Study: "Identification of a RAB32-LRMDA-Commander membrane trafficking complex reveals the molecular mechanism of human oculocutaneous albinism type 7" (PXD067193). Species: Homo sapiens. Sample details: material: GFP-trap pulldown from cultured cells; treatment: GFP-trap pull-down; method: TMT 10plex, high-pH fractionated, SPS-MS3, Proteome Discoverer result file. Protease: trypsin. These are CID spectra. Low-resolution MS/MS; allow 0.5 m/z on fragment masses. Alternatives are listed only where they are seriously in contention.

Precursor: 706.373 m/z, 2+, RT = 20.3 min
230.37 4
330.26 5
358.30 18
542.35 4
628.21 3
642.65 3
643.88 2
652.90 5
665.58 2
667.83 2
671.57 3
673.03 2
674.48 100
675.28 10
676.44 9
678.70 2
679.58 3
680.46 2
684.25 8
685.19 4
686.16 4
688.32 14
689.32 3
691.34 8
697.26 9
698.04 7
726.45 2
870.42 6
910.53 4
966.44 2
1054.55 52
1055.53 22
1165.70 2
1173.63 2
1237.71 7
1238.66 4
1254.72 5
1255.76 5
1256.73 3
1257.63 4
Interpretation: [+229.1629]-QPSPSPSPTER (0.95)
Modified residues: a TMT 6/10/11-plex tag on the N-terminus
Calculated monoisotopic mass: 1410.7306 Da
Matched intensity: 37%
Cleavages seen: 5 of 10
Protein: Protein PML (PML, P29590)
Species: Homo sapiens
Order not shown by the fragments: P2-S3, P4-S5, P6-S7, P8-E10
Peak annotations:
m/z 330.26: a(1)
m/z 358.30: b(1)
m/z 542.35: b(3)
m/z 697.26: precursor-H2O²⁺
m/z 726.45: b(5)
m/z 870.42: y(8)
m/z 910.53: b(7)
m/z 1054.55: y(10)
m/z 1055.53: y(10) iso1
m/z 1237.71: b(10)
m/z 1238.66: b(10) iso1